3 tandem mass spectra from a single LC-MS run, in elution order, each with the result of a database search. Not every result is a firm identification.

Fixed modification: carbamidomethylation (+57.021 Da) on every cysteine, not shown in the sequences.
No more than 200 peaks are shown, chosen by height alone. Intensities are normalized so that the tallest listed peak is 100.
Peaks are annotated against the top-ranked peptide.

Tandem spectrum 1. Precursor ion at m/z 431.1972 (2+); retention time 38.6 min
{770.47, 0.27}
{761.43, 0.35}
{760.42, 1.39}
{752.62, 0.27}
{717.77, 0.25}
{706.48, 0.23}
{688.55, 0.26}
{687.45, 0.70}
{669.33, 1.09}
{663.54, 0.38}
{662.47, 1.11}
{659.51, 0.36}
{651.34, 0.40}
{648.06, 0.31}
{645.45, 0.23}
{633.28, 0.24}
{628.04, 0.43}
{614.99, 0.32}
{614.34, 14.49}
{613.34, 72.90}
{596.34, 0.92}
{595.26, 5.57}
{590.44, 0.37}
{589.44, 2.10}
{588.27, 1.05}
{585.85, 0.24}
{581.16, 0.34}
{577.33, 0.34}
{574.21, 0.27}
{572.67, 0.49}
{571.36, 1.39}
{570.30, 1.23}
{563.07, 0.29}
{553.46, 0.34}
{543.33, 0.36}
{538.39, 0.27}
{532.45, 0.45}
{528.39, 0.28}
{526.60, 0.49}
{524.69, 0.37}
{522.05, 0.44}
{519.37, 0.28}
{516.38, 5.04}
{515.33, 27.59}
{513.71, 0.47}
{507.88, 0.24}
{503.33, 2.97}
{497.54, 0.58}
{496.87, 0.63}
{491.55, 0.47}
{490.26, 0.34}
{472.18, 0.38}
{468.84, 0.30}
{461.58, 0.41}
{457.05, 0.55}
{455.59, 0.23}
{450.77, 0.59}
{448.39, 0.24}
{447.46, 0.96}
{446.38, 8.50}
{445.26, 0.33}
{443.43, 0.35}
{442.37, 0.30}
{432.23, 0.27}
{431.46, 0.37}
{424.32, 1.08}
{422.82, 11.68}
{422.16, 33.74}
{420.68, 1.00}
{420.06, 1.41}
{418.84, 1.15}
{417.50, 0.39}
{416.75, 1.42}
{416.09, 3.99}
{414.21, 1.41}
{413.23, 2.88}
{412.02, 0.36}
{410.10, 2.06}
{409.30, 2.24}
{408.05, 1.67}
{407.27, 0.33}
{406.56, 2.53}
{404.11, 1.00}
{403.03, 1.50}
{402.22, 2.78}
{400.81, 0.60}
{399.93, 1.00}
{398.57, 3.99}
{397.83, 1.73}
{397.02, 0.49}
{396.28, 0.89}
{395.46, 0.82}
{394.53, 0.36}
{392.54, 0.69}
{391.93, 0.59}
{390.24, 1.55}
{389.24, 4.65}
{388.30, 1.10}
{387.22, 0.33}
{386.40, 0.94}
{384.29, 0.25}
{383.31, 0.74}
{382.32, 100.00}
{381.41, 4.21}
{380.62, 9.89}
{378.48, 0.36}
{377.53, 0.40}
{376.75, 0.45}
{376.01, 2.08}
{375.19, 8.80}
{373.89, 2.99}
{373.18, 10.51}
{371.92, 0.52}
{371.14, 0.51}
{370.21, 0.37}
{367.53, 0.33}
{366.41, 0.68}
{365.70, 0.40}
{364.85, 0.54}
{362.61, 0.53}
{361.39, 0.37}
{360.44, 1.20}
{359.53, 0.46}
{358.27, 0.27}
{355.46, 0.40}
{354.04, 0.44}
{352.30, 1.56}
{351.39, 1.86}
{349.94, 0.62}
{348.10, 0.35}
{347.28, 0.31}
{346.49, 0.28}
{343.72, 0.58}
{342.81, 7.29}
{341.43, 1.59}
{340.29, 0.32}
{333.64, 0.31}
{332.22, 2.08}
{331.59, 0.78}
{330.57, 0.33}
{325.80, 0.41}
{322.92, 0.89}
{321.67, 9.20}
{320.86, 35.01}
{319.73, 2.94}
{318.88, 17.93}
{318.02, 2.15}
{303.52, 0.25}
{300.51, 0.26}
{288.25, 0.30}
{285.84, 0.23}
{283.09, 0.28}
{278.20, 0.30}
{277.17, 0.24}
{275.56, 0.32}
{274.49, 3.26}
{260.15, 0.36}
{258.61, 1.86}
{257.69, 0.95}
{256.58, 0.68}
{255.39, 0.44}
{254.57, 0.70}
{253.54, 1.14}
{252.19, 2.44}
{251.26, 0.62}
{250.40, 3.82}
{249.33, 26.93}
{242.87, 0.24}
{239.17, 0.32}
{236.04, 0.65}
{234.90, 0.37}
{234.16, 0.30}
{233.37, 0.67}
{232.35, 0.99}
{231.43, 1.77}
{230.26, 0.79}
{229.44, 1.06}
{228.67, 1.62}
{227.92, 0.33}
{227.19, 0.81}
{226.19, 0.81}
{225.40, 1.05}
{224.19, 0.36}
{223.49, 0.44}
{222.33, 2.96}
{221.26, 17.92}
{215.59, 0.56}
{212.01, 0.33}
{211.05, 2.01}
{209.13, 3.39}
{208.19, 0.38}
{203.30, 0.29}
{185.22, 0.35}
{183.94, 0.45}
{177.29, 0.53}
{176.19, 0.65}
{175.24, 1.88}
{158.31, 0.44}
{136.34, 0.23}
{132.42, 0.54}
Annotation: 375.19 is y3 +TVR, 446.38 is y4 +A, 613.34 is y5 +S[Phospho], 380.62 is y6++ +F, 249.33 is b2 +TF, 416.09 is b3 +S[Phospho], 515.33 is y5-H3PO4, 595.26 is y5-H2O, 318.02 is b3-H3PO4, 389.24 is b4-H3PO4, 589.44 is b6-H3PO4, 221.26 is a2, 382.32 is prec-H3PO4++, 422.16 is prec-H2O++, 376.01 is y3 iso1, 390.24 is b4-H3PO4 iso1, 447.46 is y4 iso1, 516.38 is y5-H3PO4 iso1, 590.44 is b6-H3PO4 iso1, 596.34 is y5-H2O iso1, 614.34 is y5 iso1
Assignment: TFS[Phospho]ATVR (0.95)

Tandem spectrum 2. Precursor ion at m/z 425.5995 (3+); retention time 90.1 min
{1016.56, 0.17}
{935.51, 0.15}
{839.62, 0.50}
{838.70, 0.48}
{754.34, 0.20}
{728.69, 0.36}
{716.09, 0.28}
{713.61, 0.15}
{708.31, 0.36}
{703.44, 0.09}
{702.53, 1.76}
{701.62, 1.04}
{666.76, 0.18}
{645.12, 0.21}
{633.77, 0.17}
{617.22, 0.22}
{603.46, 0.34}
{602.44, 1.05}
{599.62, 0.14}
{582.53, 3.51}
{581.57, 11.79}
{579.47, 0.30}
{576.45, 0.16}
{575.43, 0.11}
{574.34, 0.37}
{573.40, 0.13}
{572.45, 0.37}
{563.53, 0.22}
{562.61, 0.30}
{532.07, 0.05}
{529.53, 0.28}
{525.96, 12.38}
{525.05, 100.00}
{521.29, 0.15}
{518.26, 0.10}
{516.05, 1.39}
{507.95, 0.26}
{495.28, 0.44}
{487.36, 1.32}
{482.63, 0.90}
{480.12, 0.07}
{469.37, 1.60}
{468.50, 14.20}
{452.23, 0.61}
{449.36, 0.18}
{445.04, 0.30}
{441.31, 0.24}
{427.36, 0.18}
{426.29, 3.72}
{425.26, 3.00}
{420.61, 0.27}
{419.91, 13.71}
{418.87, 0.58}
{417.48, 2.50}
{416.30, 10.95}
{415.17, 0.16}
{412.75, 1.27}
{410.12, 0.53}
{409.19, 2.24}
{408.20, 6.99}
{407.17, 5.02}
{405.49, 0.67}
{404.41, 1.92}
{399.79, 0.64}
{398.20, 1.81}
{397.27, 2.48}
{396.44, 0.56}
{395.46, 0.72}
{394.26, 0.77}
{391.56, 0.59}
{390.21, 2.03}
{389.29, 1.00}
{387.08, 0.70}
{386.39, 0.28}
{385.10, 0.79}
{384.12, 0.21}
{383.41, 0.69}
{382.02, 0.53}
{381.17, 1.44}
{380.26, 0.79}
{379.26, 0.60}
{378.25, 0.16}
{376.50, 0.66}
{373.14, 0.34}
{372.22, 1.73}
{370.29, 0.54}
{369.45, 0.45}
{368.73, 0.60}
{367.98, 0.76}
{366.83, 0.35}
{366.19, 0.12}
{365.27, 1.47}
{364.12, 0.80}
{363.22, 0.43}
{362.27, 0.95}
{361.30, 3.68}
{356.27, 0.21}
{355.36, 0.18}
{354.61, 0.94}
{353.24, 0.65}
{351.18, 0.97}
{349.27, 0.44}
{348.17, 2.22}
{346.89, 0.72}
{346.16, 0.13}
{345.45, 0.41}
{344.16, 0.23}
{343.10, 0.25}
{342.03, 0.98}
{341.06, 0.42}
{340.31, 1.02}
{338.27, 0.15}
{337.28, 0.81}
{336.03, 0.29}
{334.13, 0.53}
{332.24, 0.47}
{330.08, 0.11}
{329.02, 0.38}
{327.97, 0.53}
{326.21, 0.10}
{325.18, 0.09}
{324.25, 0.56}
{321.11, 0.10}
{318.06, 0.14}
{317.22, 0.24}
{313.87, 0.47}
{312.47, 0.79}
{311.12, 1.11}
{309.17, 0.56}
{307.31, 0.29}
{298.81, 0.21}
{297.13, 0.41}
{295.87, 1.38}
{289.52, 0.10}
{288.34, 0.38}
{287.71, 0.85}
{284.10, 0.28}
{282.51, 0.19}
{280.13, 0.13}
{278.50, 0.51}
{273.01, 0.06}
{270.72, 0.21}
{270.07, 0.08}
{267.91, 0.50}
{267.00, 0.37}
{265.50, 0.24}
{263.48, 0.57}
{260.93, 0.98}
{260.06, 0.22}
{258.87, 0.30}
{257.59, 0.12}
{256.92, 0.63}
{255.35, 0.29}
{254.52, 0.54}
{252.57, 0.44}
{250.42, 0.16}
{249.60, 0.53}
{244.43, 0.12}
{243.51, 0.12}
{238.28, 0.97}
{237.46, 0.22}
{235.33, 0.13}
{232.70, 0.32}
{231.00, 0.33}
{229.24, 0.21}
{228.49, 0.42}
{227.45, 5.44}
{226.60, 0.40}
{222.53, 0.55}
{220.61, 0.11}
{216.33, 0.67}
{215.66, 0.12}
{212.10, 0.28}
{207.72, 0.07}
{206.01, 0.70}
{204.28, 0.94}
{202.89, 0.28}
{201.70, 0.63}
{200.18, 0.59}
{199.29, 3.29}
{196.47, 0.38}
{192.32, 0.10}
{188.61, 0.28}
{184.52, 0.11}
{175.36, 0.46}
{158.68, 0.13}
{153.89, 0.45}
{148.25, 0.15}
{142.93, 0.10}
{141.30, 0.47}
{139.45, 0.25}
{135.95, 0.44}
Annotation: 468.50 is y8++, 525.05 is y9++ +L, 581.57 is y10++ +I, 199.29 is a2
Assignment: LILPHVDVQLK (0.98)

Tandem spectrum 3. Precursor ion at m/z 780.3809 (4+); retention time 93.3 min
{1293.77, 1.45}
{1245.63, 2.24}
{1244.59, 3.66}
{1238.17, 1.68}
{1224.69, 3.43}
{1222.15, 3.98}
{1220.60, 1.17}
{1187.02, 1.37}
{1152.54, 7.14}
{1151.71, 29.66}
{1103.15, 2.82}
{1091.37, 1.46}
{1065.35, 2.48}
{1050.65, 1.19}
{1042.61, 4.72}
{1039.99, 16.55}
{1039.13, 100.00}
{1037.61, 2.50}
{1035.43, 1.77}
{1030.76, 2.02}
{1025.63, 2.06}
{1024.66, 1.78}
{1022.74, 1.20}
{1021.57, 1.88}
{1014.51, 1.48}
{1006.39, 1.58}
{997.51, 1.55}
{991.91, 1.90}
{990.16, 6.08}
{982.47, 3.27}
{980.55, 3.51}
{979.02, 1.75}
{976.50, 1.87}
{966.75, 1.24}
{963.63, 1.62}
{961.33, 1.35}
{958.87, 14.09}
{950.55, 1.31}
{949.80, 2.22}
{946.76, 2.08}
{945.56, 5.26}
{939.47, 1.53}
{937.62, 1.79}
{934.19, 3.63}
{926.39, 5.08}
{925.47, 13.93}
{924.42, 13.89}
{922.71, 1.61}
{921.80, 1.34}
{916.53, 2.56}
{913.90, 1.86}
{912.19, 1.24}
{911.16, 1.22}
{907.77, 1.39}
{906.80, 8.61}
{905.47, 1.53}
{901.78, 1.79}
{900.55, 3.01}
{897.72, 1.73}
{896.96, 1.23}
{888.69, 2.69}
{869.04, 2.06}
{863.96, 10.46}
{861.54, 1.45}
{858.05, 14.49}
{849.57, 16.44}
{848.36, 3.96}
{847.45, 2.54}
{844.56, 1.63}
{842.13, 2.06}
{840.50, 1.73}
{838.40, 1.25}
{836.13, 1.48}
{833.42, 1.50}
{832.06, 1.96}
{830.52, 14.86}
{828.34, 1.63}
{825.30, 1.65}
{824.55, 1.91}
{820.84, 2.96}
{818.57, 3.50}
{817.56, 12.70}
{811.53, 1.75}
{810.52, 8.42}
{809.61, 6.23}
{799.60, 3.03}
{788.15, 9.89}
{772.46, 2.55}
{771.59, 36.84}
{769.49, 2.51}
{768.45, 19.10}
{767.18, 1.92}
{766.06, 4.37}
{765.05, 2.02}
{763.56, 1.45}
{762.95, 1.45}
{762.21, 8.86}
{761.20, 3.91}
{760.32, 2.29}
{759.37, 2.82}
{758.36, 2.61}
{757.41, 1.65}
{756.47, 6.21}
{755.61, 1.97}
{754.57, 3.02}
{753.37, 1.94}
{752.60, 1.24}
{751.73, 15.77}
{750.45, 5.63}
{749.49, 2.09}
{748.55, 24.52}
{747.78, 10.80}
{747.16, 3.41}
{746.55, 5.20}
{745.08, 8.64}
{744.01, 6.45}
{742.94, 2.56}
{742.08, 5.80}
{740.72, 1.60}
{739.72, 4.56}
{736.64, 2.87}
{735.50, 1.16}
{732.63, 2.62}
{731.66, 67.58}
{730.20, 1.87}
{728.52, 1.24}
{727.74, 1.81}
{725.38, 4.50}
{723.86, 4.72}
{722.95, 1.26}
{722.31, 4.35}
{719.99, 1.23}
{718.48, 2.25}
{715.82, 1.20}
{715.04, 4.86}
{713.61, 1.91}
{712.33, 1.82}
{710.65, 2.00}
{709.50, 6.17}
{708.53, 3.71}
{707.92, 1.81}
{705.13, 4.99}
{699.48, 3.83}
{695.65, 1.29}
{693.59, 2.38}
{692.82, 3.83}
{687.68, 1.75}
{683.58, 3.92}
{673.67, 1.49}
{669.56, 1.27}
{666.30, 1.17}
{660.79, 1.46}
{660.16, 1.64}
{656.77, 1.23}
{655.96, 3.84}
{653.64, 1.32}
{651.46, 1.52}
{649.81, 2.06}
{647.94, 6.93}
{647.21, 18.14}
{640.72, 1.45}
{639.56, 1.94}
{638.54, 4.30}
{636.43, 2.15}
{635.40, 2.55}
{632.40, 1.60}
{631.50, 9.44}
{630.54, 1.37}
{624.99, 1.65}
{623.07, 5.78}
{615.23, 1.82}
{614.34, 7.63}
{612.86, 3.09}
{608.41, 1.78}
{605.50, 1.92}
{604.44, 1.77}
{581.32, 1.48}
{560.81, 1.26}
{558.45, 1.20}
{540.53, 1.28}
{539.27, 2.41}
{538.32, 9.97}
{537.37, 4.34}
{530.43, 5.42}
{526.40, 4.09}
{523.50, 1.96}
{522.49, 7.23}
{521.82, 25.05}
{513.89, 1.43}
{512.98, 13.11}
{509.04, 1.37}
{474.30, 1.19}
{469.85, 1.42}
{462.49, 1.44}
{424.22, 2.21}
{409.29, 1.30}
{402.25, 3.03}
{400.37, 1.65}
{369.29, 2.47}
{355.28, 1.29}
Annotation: 530.43 is y5, 631.50 is y6 +T, 817.56 is y7 +W, 945.56 is y8 +Q, 1042.61 is y9 +P, 521.82 is y9++, 1039.13 is b18++, 768.45 is b20+++ +PQ, 830.52 is b21+++ +W, 863.96 is b22+++ +T, 958.87 is b25+++ +QGV, 810.52 is b8-H3PO4, 788.15 is b14-H3PO4++, 990.16 is b18-H3PO4++, 906.80 is y16++ or b23+++, 1151.71 is b10 or b20++, 632.40 is y6 iso1, 811.53 is b8-H3PO4 iso1, 818.57 is y7 iso1, 946.76 is y8 iso1
Assignment: NAS[Phospho]VEEVVSRRTPS[Phospho]PPPLPQWTQGVAR (0.65) / NASVEEVVSRRT[Phospho]PS[Phospho]PPPLPQWTQGVAR (0.15) / NAS[Phospho]VEEVVS[Phospho]RRTPSPPPLPQWTQGVAR (0.05) / NAS[Phospho]VEEVVSRRT[Phospho]PSPPPLPQWTQGVAR (0.05)
The doubt is over which residue is modified.

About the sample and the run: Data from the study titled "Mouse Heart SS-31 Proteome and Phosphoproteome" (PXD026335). The sample originates from Mus musculus. Sample conditions: material: heart; extract: phosphopeptide enrichment (Fe-IMAC); method: LTQ Orbitrap Velos, CID ion trap MS/MS. enzyme=trypsin. Fragmentation technique: CID. Fragment tolerance: 0.5 m/z.